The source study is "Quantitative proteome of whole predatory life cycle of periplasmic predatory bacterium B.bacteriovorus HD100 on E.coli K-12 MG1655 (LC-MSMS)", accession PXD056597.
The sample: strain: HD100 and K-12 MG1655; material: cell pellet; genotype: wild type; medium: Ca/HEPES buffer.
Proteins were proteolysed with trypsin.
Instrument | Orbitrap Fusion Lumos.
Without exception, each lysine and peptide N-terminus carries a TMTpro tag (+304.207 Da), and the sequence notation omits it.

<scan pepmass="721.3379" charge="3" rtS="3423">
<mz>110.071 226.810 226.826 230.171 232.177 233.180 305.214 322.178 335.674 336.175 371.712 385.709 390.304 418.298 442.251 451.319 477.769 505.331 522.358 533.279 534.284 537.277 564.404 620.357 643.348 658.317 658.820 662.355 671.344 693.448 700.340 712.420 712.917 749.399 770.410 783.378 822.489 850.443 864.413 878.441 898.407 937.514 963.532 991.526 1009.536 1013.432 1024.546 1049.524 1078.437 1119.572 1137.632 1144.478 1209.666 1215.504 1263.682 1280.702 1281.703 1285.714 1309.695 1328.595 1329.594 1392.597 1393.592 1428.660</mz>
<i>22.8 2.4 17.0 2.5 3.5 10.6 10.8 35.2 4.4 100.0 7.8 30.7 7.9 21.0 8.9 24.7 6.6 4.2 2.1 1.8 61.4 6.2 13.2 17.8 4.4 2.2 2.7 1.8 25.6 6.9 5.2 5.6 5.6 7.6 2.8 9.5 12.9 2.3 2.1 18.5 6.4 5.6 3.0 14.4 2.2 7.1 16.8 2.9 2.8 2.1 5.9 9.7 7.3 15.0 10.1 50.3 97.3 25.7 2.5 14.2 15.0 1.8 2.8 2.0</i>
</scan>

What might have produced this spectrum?
1) GGDHVIAMDDM[Oxidation]YGGTFR	90%
2) GGDHVIAM[Oxidation]DDMYGGTFR	5%
The fragments leave the site open.

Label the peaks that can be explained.
110.071 (imm. H), 305.214 (tag ion), 336.175 (b(4)++), 385.709 (b(5)++), 442.251 (b(6)++), 477.769 (b(7)++), 534.284 (b(3)), 537.277 (y(5)), 643.348 (a(4)), 658.317 (b(10)++), 658.820 (b(10)++ isotope), 671.344 (b(4)), 700.340 (y(6)), 770.410 (b(5)), 783.378 (y(7)-CH4SO), 898.407 (y(8)-CH4SO), 1013.432 (y(9)-CH4SO), 1144.478 (y(10)-CH4SO), 1215.504 (y(11)-CH4SO), 1328.595 (y(12)-CH4SO), 1329.594 (y(12)-CH4SO isotope), 1392.597 (y(12)), 1393.592 (y(12) isotope)
Probably mixed in: LSDEELK, charge 2, m/z 721.42; its peaks: 451.319 (y(1)), 505.331 (b(2)), 564.404 (y(2)), 620.357 (b(3)), 693.448 (y(3)), 749.399 (b(4)), 822.489 (y(4)), 878.441 (b(5)), 937.514 (y(5)), 991.526 (b(6)), 1024.546 (y(6))